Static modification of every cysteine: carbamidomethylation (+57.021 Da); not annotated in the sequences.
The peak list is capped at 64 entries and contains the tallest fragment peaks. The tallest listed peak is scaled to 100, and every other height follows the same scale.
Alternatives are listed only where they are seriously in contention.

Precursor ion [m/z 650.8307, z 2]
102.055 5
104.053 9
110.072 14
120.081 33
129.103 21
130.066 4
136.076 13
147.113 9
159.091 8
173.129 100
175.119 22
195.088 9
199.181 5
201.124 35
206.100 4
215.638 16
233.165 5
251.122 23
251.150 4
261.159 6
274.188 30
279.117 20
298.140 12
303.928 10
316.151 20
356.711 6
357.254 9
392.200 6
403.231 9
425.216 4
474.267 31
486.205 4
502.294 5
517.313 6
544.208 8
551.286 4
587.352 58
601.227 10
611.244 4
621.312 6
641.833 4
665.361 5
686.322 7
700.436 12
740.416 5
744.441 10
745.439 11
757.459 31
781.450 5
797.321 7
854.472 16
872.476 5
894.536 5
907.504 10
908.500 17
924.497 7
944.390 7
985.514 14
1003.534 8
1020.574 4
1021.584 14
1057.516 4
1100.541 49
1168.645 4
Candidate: SLDMD[-18.0106]GIIAEVR (prob. 90%)
Modifications: dehydration on D5
Chemical formula: C55H93N15O19S
Monoisotopic mass: 1299.6493 Da
Intensity explained: 55%
Backbone bonds with an ion: 10 of 11
Protein's organism: Mus musculus
Observed mass: 1299.647 Da
Stretches of unproven order: S1-L2
Labelled peaks:
175.119  y1
274.188  y2
403.231  y3
474.267  y4
587.352  y5
700.436  y6
757.459  y7
854.472  y8
985.514  y9
1100.541  y10
201.124  b2
316.151  b3
544.208  b5
601.227  b6
298.140  b3-H2O
173.129  a2
641.833  precursor-H2O++
102.055  imm E
104.053  imm M

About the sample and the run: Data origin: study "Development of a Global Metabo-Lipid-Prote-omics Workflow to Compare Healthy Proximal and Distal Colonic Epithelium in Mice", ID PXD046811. organism=Mus musculus. Conditions of this sample: genotype: wild type; health: healthy. The protein sample was treated with trypsin for digestion. Instrument = Q Exactive HF-X; fragmentation = HCD.